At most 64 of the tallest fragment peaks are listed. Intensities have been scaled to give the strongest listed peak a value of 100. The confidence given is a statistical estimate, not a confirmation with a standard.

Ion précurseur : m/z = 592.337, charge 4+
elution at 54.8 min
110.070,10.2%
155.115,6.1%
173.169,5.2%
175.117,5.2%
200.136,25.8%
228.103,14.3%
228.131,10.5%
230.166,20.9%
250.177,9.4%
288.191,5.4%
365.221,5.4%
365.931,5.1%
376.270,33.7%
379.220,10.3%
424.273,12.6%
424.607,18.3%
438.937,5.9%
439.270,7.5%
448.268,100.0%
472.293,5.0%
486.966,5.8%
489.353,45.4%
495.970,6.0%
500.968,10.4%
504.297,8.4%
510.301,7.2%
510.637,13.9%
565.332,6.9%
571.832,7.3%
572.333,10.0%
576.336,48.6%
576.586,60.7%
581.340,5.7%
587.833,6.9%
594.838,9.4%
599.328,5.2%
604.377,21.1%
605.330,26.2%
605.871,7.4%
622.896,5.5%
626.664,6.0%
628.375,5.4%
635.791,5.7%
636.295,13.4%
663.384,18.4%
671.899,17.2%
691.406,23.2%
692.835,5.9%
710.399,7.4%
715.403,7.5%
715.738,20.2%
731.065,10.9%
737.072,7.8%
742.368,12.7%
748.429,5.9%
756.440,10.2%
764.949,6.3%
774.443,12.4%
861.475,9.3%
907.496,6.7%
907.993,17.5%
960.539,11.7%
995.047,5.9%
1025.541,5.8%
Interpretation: (tmt)-LREEIK(tmt)DVSM(ox)SDLK(tmt) (99%)
Modified residues: a TMT 6/10/11-plex tag on the N-terminus, a TMT 6/10/11-plex tag on K6, oxidation on M10 and a TMT 6/10/11-plex tag on K14 | Molecular formula: C94[13C]12H183N22[15N]3O32S | Theoretical neutral mass: 2365.3495 Da | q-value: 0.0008 | From protein: Exocyst complex component 6B (Exoc6b, A6H5Z3) | Location: 189-202 | Species: Mus musculus | Stretches of unproven order: L1-R2, I5-D7, V8-S9
Ions assigned:
  230.17 cleaved tag
  250.18 b2++
  376.27 y1
  379.22 b4++
  448.27 b7+++
  489.35 y2
  510.30 b9+++
  576.34 parent-CH4SO++++
  576.59 parent-CH4SO++++ iso1
  587.83 parent-H2O++++
  604.38 y3
  605.87 b6-NH3++
  626.66 b12+++
  663.38 b7-NH3++
  671.90 b7++
  691.41 y4
  756.44 b9-NH3++
  764.95 b9++
  774.44 y5-CH4SO
  861.48 y6-CH4SO
  960.54 y7-CH4SO

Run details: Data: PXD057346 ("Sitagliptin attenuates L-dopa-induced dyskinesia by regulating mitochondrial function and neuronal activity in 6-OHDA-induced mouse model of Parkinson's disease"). The sample was obtained from Mus musculus. Sample details: run type: fraction series; material: striatum; mixed conditions: vehicle + L-dopa and sitagliptin + L-dopa; fraction: fraction 03. Digestion was done with trypsin. Acquisition details: instrument Orbitrap Exploris 240, fragmentation HCD.